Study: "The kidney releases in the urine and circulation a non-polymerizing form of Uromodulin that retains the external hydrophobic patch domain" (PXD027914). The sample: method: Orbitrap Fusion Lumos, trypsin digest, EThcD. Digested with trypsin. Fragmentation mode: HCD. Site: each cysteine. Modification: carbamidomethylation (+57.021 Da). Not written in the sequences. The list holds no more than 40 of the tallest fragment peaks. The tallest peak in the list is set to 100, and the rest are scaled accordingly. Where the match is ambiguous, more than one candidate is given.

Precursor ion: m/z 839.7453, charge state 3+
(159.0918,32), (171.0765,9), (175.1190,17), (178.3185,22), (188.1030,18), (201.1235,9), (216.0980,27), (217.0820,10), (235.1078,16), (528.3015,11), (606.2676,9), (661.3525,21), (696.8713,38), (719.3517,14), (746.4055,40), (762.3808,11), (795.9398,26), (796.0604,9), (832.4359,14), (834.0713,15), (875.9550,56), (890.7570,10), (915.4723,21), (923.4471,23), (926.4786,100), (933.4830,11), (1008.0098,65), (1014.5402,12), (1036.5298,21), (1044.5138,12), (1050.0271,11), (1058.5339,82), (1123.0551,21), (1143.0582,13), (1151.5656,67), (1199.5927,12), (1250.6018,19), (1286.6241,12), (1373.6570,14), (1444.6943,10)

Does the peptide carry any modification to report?
Nope.

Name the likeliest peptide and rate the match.
NTGETYTCVVAHEALPNRVTER
Confidence in the match: near certain

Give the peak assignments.
175.1190: y1
528.3015: y9++
661.3525: y11++
696.8713: y12++
746.4055: y13++
795.9398: y14++
875.9550: y15++
926.4786: y16++
1008.0098: y17++
1058.5339: y18++
1123.0551: y19++
1151.5656: y20++
216.0980: b2
1050.0271: y18-NH3++
1143.0582: y20-NH3++
188.1030: a2
834.0713: p-NH3+++
201.1235: int VT

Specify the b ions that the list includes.
b2.

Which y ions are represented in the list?
y1, y9, y11, y12, y13, y14, y15, y16, y17, y18, y19 and y20.

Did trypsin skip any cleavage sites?
Missed cleavages: 1; C-terminal to R18.